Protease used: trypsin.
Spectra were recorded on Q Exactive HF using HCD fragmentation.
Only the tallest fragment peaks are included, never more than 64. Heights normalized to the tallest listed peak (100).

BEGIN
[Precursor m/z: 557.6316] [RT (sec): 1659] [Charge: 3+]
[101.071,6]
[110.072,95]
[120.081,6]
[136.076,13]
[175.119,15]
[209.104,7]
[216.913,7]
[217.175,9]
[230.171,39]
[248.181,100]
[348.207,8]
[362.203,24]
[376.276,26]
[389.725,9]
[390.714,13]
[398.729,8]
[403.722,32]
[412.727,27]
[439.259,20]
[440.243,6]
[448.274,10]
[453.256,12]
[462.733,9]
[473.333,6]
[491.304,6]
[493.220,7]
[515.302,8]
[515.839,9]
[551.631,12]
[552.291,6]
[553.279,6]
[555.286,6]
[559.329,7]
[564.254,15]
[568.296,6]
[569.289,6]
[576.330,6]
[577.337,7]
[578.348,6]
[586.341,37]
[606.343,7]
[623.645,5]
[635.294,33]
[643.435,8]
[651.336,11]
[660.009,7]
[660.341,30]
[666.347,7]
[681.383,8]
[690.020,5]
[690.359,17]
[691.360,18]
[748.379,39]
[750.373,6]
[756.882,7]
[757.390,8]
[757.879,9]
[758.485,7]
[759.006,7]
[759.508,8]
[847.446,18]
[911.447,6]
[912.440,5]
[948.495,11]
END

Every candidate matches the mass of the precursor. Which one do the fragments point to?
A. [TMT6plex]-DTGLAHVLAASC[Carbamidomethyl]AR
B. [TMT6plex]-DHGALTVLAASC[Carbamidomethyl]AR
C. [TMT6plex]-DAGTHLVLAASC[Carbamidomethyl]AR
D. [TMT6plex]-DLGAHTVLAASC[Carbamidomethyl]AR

D = [TMT6plex]-DLGAHTVLAASC[Carbamidomethyl]AR.

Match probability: 99%
Annotated peaks:
- 175.119: y1
- 493.220: y4
- 564.254: y5
- 635.294: y6
- 748.379: y7
- 847.446: y8
- 948.495: y9
- 515.302: b3
- 586.341: b4
- 362.203: b5++
- 412.727: b6++
- 403.722: b6-H2O++
- 453.256: b7-H2O++
- 551.631: precursor-H2O+++
- 209.104: internal AH
- 110.072: imm H
- 230.171: whole tag